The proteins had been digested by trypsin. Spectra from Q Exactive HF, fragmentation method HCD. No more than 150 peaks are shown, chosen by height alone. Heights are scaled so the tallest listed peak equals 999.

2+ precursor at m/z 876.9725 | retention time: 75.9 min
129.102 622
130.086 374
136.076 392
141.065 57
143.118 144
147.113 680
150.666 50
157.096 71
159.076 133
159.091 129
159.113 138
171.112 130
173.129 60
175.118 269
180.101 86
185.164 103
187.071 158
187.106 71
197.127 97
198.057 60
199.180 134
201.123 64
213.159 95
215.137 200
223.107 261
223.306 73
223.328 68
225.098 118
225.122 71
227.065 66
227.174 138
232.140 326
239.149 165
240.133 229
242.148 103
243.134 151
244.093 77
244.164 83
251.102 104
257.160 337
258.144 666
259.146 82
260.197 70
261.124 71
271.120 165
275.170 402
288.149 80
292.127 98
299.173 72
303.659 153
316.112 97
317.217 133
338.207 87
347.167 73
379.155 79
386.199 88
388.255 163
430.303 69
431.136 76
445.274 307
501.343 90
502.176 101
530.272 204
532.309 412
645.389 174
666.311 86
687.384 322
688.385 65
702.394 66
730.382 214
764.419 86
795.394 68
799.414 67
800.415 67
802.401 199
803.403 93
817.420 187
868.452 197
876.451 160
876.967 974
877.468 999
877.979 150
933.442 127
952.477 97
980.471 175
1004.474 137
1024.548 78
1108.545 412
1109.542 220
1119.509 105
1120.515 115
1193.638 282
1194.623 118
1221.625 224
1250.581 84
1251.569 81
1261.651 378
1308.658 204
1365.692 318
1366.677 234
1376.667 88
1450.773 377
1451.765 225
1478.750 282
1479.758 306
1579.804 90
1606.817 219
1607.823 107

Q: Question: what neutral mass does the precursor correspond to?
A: A neutral mass of 1751.930 Da follows from (m/z − 1.00728) × 2.

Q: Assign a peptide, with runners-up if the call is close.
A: MRLESLSYQLSGLQK
Assignment confidence: 90%
Lower-ranked matches: none close

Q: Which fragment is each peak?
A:
* 129.102 = y1-H2O
* 130.086 = y1-NH3
* 136.076 = immonium Y
* 147.113 = y1
* 257.160 = y2-H2O
* 258.144 = y2-NH3
* 259.146 = y2-NH3 iso1
* 271.120 = b2-NH3
* 275.170 = y2
* 288.149 = b2
* 299.173 = internal-GLQ
* 386.199 = internal-QLSG
* 388.255 = y3
* 445.274 = y4
* 530.272 = b4
* 532.309 = y5
* 645.389 = y6
* 702.394 = a6
* 730.382 = b6
* 795.394 = b14-NH3++
* 799.414 = b7-H2O
* 800.415 = b7-H2O iso1
* 817.420 = b7
* 868.452 = parent-NH3++
* 876.967 = parent++
* 877.468 = parent++ iso1
* 980.471 = b8
* 1108.545 = b9
* 1109.542 = b9 iso1
* 1193.638 = a10
* 1221.625 = b10
* 1308.658 = b11
* 1365.692 = b12
* 1450.773 = a13
* 1451.765 = a13 iso1
* 1478.750 = b13
* 1479.758 = b13 iso1
* 1606.817 = b14
* 1607.823 = b14 iso1